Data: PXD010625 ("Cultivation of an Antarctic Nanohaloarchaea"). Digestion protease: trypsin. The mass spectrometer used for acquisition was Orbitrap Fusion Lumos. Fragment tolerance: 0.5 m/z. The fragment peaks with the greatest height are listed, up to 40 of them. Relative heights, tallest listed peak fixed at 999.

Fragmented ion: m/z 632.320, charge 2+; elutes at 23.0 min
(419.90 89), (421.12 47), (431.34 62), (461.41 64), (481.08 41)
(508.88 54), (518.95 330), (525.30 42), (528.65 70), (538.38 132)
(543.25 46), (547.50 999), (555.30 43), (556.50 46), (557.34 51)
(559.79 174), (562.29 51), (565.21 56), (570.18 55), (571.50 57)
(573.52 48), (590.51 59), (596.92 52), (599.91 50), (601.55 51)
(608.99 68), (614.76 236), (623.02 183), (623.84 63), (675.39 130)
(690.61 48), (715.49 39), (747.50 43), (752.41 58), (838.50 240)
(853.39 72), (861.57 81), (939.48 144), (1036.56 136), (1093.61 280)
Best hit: GIGPTYEDKAGR
Confidence: 0.99
Alternative assignments: none found
Mods: none; Calculated monoisotopic mass: 1262.6255 Da; Explained intensity: 55%; Cleavages seen: 6 of 11; Observed mass: 1262.625 Da; Stretches of unproven order: G1-I2, E7-D8, K9-R12
Ion assignments:
  431.34 y4
  675.39 y6 +ED
  838.50 y7 +Y
  419.90 y7(2+)
  939.48 y8 +T
  1036.56 y9 +P
  518.95 y9(2+)
  1093.61 y10 +G
  547.50 y10(2+)
  538.38 y10-H2O(2+)